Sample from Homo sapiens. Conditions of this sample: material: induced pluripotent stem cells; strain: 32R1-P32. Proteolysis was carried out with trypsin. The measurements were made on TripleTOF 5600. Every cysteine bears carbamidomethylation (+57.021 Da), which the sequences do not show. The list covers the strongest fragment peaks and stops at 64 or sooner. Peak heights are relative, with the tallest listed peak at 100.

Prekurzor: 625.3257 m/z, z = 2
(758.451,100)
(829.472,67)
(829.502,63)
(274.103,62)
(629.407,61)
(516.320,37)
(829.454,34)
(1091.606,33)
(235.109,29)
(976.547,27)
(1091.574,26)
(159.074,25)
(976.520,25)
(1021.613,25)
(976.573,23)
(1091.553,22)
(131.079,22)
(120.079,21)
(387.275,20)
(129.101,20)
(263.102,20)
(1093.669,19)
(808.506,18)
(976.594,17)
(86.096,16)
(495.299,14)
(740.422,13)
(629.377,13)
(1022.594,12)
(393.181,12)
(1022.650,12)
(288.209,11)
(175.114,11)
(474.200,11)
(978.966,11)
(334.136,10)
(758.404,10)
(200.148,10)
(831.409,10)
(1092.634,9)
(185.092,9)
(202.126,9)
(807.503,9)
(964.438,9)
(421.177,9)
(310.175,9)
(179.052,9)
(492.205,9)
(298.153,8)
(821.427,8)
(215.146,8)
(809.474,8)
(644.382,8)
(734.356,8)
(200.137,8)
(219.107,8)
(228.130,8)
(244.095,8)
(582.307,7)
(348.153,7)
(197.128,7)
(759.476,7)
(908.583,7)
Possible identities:
* SADFAELEVLR - 99%
Formula: C55H88N14O19
Mass error: +1.5 ppm
Share of listed intensity explained: 50%
Source protein: Protein timeless homolog (TIMELESS, Q9UNS1)
Location: 247-257
Fragment assignments:
(758.451,100) "y6+"
(829.472,67) "y7+"
(829.502,63) "n/a"
(274.103,62) "b3+"
(629.407,61) "y5+"
(516.320,37) "y4+"
(829.454,34) "n/a"
(1091.606,33) "n/a"
(235.109,29) "internal DF-CO"
(976.547,27) "y8+"
(1091.574,26) "y9+"
(159.074,25) "b2+"
(976.520,25) "n/a"
(1021.613,25) "n/a"
(976.573,23) "n/a"
(1091.553,22) "n/a"
(131.079,22) "a2+"
(120.079,21) "imm. F"
(387.275,20) "y3+"
(129.101,20) "n/a"
(263.102,20) "internal DF"
(1093.669,19) "n/a"
(808.506,18) "n/a"
(976.594,17) "n/a"
(86.096,16) "imm. L/I"
(495.299,14) "n/a"
(740.422,13) "y6-H2O+"
(629.377,13) "n/a"
(1022.594,12) "n/a"
(393.181,12) "a4+"
(1022.650,12) "n/a"
(288.209,11) "n/a"
(175.114,11) "n/a"
(474.200,11) "b5-H2O+"
(978.966,11) "n/a"
(334.136,10) "n/a"
(758.404,10) "n/a"
(200.148,10) "n/a"
(831.409,10) "n/a"
(1092.634,9) "n/a"
(185.092,9) "n/a"
(202.126,9) "n/a"
(807.503,9) "n/a"
(964.438,9) "n/a"
(421.177,9) "b4+"
(310.175,9) "n/a"
(179.052,9) "n/a"
(492.205,9) "b5+"
(298.153,8) "n/a"
(821.427,8) "n/a"
(215.146,8) "n/a"
(809.474,8) "n/a"
(644.382,8) "n/a"
(734.356,8) "n/a"
(200.137,8) "n/a"
(219.107,8) "n/a"
(228.130,8) "n/a"
(244.095,8) "n/a"
(582.307,7) "n/a"
(348.153,7) "internal FAE"
(197.128,7) "n/a"
(759.476,7) "n/a"
(908.583,7) "n/a"